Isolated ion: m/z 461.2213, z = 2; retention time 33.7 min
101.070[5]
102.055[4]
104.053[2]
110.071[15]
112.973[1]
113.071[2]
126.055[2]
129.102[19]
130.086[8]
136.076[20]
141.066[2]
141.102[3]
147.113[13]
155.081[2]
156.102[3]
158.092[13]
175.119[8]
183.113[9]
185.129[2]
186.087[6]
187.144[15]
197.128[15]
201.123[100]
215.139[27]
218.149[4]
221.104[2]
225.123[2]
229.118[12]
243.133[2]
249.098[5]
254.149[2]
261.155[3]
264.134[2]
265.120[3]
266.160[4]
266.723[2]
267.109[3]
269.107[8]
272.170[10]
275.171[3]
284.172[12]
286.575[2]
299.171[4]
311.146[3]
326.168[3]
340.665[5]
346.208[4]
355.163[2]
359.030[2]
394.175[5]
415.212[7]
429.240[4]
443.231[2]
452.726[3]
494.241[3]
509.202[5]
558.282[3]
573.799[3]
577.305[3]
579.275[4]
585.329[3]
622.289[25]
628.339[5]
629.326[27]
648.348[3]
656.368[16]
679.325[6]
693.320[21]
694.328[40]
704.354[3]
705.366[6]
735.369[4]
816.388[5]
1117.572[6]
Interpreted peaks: 102.055 imm. E; 104.053 imm. M; 129.102 y1-H2O; 130.086 y1-NH3; 147.113 y1; 201.123 a2; 218.149 y2; 229.118 b2; 275.171 y3; 346.208 y4; 622.289 y6; 629.326 y7-CH4SO; 693.320 y7
Putative IDs:
1. DLAEM[+15.9949]AGAK	almost certain
Mods: oxidation on M5 | Molecular formula: C37H64N10O15S | Calculated monoisotopic mass: 920.4273 Da | Precursor mass error: +0.8 ppm | Share of listed intensity explained: 40% | Bond coverage: 6 of 8 | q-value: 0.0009

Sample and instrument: The sample was sourced from Drosophila melanogaster. Experimental condition: strain: w1118; material: sperm from seminal vesicles; time: 7 days old; medium: cornmeal medium. Proteins were digested with trypsin. Spectrometer: Q Exactive.